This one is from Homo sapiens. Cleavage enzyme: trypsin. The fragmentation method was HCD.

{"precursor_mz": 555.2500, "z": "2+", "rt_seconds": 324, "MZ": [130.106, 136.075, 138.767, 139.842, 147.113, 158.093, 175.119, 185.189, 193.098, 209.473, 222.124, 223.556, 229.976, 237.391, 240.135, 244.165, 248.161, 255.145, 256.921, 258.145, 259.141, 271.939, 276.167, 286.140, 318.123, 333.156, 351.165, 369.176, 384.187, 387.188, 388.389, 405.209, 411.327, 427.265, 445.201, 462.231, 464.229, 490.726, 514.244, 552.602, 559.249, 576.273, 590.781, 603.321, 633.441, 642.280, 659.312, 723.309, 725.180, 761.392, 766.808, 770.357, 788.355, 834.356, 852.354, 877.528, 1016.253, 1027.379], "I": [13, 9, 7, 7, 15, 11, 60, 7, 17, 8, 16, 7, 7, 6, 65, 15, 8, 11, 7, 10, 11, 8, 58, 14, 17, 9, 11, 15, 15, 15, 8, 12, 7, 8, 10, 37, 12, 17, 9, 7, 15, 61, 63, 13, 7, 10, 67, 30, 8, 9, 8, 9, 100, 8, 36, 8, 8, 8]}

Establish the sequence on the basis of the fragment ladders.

Neutral mass 1108.485 Da (precursor m/z 555.2500, 2+).

y series, reading in from the C-terminus, initial value water plus a proton (19.018):
y1 175.119: +156.101 = R
y2 276.167: +101.048 = T
y3 405.209: +129.042 = E
y4 462.231: +57.022 = G
y5 576.273: +114.042 = N
y6 723.309: +147.036 = M(+15.99)
y7 852.354: +129.045 = E
From the end of the y ladder to the whole peptide (MH+): 257.14 = a gap that could be E + K, or R + T

For the b series, read from the N-terminus and start from a proton (1.007):
b2 258.145: +257.138 = a gap that could be E + K, or R + T
b3 387.188: +129.043 = E

So far the sequence reads <gap 257.138>EM(ox)NGETR, with masses in place of the unread parts.

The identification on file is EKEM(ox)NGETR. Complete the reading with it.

257.138: EK, 257.138 by calculation
Calculated mass 1108.482 Da; observed 1108.485 Da.

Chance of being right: 99%
Marked peaks:
158.093: y1-NH3
175.119: y1
240.135: b2-H2O
258.145: b2
259.141: y2-NH3
276.167: y2
369.176: b3-H2O
387.188: b3
405.209: y3
445.201: y4-NH3
462.231: y4
490.726: y8(2+)
559.249: y5-NH3
576.273: y5
659.312: y6-CH4SO
723.309: y6
788.355: y7-CH4SO
852.354: y7